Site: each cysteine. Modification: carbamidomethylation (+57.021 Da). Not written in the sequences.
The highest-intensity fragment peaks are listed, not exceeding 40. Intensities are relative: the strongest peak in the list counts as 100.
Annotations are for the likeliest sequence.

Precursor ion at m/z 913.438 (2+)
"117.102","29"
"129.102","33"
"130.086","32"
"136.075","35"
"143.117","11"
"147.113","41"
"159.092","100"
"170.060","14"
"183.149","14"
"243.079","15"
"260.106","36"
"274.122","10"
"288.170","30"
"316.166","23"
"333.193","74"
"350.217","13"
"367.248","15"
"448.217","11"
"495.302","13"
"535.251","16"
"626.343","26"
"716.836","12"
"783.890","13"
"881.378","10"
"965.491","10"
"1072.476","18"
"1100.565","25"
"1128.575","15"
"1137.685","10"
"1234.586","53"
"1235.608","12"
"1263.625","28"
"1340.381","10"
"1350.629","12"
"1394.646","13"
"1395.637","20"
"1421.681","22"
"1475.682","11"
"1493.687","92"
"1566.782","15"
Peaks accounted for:
| m/z | ion |
|---|---|
| 129.102 | y1-H2O |
| 130.086 | y1-NH3 |
| 136.075 | imm Y |
| 147.113 | y1 |
| 159.092 | imm W |
| 260.106 | b2 |
| 316.166 | y2-NH3 |
| 333.193 | y2 |
| 367.248 | internal-PIR |
| 448.217 | y3 |
| 495.302 | internal-PIRQ |
| 535.251 | y4 |
| 626.343 | b5 |
| 783.890 | y13^2 |
| 965.491 | b9 |
| 1072.476 | y9 |
| 1100.565 | a10 |
| 1128.575 | b10 |
| 1475.682 | b13-H2O |
| 1493.687 | b13 |
| 1566.782 | y13 |
Match: VCPIRQPGGYYSDWK
Confidence: very strong
Formula: C83H120N22O23S; Monoisotopic mass: 1824.8617 Da; Bond coverage: 9 of 14; Observed mass: 1824.861 Da; Order not shown by the fragments: V1-C2, P3-R5, P7-G9

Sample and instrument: Recorded for this sample: run type: standard. Fragmented by HCD. The peptides are synthetic standards.